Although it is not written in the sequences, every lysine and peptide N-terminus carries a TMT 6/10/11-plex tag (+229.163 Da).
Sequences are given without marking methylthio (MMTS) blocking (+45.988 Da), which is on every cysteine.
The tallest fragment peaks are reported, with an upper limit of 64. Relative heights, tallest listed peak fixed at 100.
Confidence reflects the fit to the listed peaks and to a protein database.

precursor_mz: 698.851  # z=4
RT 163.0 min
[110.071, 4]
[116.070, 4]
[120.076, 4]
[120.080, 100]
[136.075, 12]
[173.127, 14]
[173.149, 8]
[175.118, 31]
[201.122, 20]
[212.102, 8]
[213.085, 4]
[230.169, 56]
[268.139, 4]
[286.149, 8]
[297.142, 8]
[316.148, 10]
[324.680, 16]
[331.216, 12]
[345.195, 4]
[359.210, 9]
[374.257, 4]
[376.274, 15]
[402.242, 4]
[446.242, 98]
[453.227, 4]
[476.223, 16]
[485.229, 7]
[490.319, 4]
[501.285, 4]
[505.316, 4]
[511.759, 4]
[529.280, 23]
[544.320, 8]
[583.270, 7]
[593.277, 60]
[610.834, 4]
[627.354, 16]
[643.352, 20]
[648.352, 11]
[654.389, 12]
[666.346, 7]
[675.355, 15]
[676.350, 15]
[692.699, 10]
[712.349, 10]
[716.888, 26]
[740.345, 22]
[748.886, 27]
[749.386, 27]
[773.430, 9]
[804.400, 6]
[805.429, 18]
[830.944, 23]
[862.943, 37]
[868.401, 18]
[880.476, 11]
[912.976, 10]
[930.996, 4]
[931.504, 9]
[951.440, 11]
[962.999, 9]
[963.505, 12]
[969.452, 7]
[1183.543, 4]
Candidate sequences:
* TDM[+15.9949]FQTVDLFEGKDM[+15.9949]AAVQR	fair
* TDM[+15.9949]FQTVDLYEGKDMAAVQR	speculative
Assignments under the best match:
[110.071, 4] none
[116.070, 4] none
[120.076, 4] none
[120.080, 100] imm F
[136.075, 12] none
[173.127, 14] int(TV-CO)
[173.149, 8] none
[175.118, 31] y1
[201.122, 20] int(TV)
[212.102, 8] none
[213.085, 4] none
[230.169, 56] whole tag
[268.139, 4] none
[286.149, 8] y2-NH3
[297.142, 8] none
[316.148, 10] int(TVD)
[324.680, 16] none
[331.216, 12] b1
[345.195, 4] none
[359.210, 9] none
[374.257, 4] none
[376.274, 15] none
[402.242, 4] y3
[446.242, 98] b2
[453.227, 4] none
[476.223, 16] none
[485.229, 7] none
[490.319, 4] none
[501.285, 4] none
[505.316, 4] none
[511.759, 4] none
[529.280, 23] b3-CH4SO
[544.320, 8] y5
[583.270, 7] none
[593.277, 60] b3
[610.834, 4] y9 2+
[627.354, 16] y6-CH4SO
[643.352, 20] y10-CH4SO 2+
[648.352, 11] none
[654.389, 12] none
[666.346, 7] y10-H2O 2+
[675.355, 15] y10 2+
[676.350, 15] b4-CH4SO
[692.699, 10] none
[712.349, 10] a4
[716.888, 26] y11-CH4SO 2+
[740.345, 22] b4
[748.886, 27] y11 2+
[749.386, 27] y11 2+ M+1
[773.430, 9] y12-CH4SO 2+
[804.400, 6] b5-CH4SO
[805.429, 18] y12 2+
[830.944, 23] y13-CH4SO 2+
[862.943, 37] y13 2+
[868.401, 18] b5
[880.476, 11] none
[912.976, 10] none
[930.996, 4] y15-CH4SO 2+
[931.504, 9] y15-CH4SO 2+ M+1
[951.440, 11] b6-H2O
[962.999, 9] y15 2+
[963.505, 12] y15 2+ M+1
[969.452, 7] b6
[1183.543, 4] b8

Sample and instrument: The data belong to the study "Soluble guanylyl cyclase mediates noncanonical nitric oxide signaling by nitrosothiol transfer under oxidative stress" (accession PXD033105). The study's record names Mus musculus and Rattus norvegicus. The proteins underwent trypsin digestion. Note that the instrument was Q Exactive HF.